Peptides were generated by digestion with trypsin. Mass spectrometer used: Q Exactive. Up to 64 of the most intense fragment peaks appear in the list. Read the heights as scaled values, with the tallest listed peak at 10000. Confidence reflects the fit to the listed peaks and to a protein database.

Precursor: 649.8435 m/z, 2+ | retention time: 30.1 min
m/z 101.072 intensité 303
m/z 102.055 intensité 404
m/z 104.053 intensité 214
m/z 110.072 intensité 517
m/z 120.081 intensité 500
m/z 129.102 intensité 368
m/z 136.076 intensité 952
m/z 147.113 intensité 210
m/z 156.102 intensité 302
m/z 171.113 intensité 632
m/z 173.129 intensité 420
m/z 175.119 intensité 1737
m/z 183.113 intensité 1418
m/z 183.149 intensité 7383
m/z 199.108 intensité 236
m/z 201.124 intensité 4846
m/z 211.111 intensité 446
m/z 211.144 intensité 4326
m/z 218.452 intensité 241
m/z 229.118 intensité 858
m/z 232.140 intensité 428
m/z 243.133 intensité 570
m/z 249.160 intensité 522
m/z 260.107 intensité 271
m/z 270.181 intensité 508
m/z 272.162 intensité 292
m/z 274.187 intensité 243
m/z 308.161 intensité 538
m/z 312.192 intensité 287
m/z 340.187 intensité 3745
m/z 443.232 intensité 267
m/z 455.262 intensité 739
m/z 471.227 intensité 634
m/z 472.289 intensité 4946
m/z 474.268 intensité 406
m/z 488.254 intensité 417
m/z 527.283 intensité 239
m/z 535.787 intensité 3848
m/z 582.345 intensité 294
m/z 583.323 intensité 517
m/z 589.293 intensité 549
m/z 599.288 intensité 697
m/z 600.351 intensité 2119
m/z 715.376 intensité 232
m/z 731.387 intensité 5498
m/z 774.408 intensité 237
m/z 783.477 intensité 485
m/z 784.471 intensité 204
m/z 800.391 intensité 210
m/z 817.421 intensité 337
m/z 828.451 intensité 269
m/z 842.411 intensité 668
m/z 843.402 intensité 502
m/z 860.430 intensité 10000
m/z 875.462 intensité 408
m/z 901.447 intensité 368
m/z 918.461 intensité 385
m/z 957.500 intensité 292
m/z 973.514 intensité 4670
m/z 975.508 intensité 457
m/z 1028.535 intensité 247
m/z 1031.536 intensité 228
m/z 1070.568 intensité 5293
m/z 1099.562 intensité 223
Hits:
  EVPLEMQPTVR - firm
Molecular formula: C56H95N15O18S; Monoisotopic mass: 1297.6700 Da; Matched intensity: 82%; Backbone bonds with an ion: 8 of 10; Precursor neutral mass: 1297.672 Da; Stretches of unproven order: E1-V2, P8-T9
Peak labels: 175.12 -> y1 | 274.19 -> y2 | 472.29 -> y4 | 600.35 -> y5 | 731.39 -> y6 | 860.43 -> y7 | 973.51 -> y8 | 1070.57 -> y9 | 535.79 -> y9(2+) | 229.12 -> b2 | 455.26 -> y4-17 | 583.32 -> y5-17 | 843.40 -> y7-17 | 211.11 -> b2-18 | 308.16 -> b3-18 | 102.06 -> a1 | 201.12 -> a2 | 171.11 -> internal-PT-28 | 183.15 -> internal-PL-28 | 199.11 -> internal-PT | 211.14 -> internal-PL | 243.13 -> internal-LE | 260.11 -> internal-MQ | 340.19 -> internal-PLE | 471.23 -> internal-PLEM | 599.29 -> internal-PLEMQ | 101.07 -> Q immonium | 104.05 -> M immonium
Probably co-isolated: SLAAEIQTPVDR [z=2] - 272.16 -> b3 | 715.38 -> y6 | 957.50 -> y8 | 1028.54 -> y9